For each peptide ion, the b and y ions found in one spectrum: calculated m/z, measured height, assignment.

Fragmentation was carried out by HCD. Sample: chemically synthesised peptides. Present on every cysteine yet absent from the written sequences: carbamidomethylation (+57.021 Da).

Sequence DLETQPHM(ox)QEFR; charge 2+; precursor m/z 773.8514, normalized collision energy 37
175.119 18 y1
229.118 100 b2
322.187 48 y2
358.161 41 b3
432.195 16 y6++
451.230 10 y3
459.209 18 b4
480.721 22 y7++
579.289 22 y4
587.267 2 b5
595.275 2 y9++
659.796 1 y10++
684.320 1 b6
726.324 14 y5
821.379 2 b7
863.383 9 y6
960.436 47 y7
968.414 1 b8
1088.494 3 y8
1189.542 5 y9
1318.584 1 y10

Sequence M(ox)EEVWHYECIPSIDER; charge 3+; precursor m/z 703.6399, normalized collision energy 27
175.119 3 y1
277.085 10 b2
304.162 26 y2
358.682 42 y6++
406.128 8 b3
414.671 2 b6++
415.224 1 y7++
419.188 3 y3
495.240 1 y8++
496.203 2 b7++
505.196 4 b4
532.273 3 y4
559.761 1 y9++
560.724 6 b8++
619.305 10 y5
640.739 19 b9++
691.276 1 b5
697.281 1 b10++
709.822 5 y11++
716.357 100 y6
745.808 1 b11++
802.862 5 y12++
828.334 2 b6
829.441 3 y7
852.396 4 y13++
916.917 7 y14++
981.439 2 y15++
989.472 4 y8
991.398 1 b7
1118.515 3 y9
1120.440 4 b8
1280.471 6 b9
1393.555 4 b10
1418.637 1 y11

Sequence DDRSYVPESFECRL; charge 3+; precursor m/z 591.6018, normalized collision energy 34
132.102 6 y1
231.061 1 b2
288.203 3 y2
319.132 1 b5++
362.676 2 y5++
387.162 5 b3
417.193 3 b7++
448.234 34 y3
474.194 10 b4
481.714 1 b8++
519.240 26 y8++
525.230 1 b9++
577.276 39 y4
637.258 76 b5
724.345 25 y5
736.326 100 b6
811.377 76 y6
940.419 30 y7
962.421 9 b8
1037.472 31 y8
1049.453 4 b9

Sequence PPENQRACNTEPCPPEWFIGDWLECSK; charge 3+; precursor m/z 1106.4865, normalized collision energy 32
147.113 5 y1
195.113 4 b2
234.145 10 y2
324.155 18 b3
394.175 28 y3
438.198 2 b4
469.208 1 y7++
477.217 1 b8++
523.218 20 y4
534.238 4 b9++
566.257 1 b5
584.762 6 b10++
636.302 12 y5
649.283 62 b11++
697.810 15 b12++
722.358 4 b6
777.825 48 b13++
793.395 3 b7
822.381 24 y6
826.351 8 b14++
833.882 3 y13++
874.878 1 b15++
882.409 100 y14++
937.408 5 y7
939.399 20 b16++
953.426 3 b8
994.430 33 y8
1010.950 8 y16++
1032.439 9 b17++
1067.469 3 b9
1105.973 9 b18++
1107.514 43 y9
1162.515 4 b19++
1168.516 4 b10
1248.539 9 b21++
1254.582 19 y10
1297.559 41 b11
1298.551 21 y21++
1341.579 2 b22++
1394.612 1 b12
1440.662 14 y11
1554.642 8 b13
1569.704 4 y12
1610.700 3 y26++
1666.757 11 y13
1763.810 16 y14

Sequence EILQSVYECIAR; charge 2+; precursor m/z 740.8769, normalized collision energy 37
175.119 28 y1
243.134 60 b2
246.156 13 y2
356.218 5 b3
359.240 7 y3
406.192 2 y6++
484.277 1 b4
519.271 37 y4
571.309 1 b5
648.313 25 y5
811.377 79 y6
910.445 36 y7
997.477 100 y8
1125.536 37 y9
1238.620 22 y10

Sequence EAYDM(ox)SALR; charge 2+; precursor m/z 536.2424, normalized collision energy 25
175.119 32 y1
201.087 38 b2
288.203 24 y2
354.671 31 y6++
359.240 25 y3
436.203 100 y7++
446.272 72 y4
593.308 46 y5
708.334 91 y6
871.398 47 y7

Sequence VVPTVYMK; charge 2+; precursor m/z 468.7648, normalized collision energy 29
147.113 12 y1
199.144 25 b2
278.153 4 y2
369.696 100 y6++
441.217 14 y3
540.285 16 y4
641.333 20 y5
738.385 94 y6
837.454 1 y7